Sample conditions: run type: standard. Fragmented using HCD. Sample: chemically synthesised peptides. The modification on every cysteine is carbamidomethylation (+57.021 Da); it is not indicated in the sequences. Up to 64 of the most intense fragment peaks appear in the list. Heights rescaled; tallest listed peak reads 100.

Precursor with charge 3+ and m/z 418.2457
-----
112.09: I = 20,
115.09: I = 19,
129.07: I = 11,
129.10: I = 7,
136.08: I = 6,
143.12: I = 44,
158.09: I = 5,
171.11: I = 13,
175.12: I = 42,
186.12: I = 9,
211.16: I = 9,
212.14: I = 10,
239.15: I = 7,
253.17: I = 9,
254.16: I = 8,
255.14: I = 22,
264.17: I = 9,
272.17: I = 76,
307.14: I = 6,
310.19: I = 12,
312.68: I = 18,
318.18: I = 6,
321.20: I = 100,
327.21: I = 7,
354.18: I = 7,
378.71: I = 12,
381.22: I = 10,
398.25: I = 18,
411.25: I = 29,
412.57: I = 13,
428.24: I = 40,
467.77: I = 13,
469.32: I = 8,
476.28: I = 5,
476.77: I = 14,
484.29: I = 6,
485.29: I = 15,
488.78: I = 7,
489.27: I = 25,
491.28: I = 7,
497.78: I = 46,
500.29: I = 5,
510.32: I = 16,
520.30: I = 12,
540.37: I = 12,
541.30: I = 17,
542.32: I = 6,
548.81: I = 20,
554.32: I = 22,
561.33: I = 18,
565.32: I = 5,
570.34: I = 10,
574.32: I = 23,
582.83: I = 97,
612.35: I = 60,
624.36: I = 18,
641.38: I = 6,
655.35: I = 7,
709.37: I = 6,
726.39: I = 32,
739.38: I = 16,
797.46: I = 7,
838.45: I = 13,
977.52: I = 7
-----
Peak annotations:
- 112.09: immonium R-NH3
- 129.07: b2
- 143.12: GI-CO internal
- 158.09: y1-NH3
- 171.11: GI internal
- 175.12: y1
- 254.16: y2-H2O
- 255.14: y2-NH3
- 264.17: y4++
- 272.17: y2
- 312.68: y5-NH3++
- 321.20: y5++
- 327.21: GIR internal
- 378.71: y6++
- 381.22: b4-NH3
- 398.25: b4
- 411.25: y3-NH3
- 412.57: parent-NH3+++
- 428.24: y7++
- 484.29: IRVD internal
- 491.28: b9++
- 497.78: y8-NH3++
- 510.32: y4-NH3
- 554.32: y9-NH3++
- 582.83: y10-NH3++
- 612.35: b6
- 624.36: y5-NH3
- 641.38: y5
- 709.37: b7-NH3
- 726.39: b7
- 739.38: y6-NH3
- 838.45: y7-NH3
Call: AGIRVDNVRPR (0.99)
PTMs: none; Calculated monoisotopic mass: 1251.7160 Da; Precursor mass error: -0.6 ppm; Share of listed intensity explained: 71%; Backbone bonds with an ion: 7 of 10; Order not fixed by the main ion series: A1-G2, I3-R4, V8-R9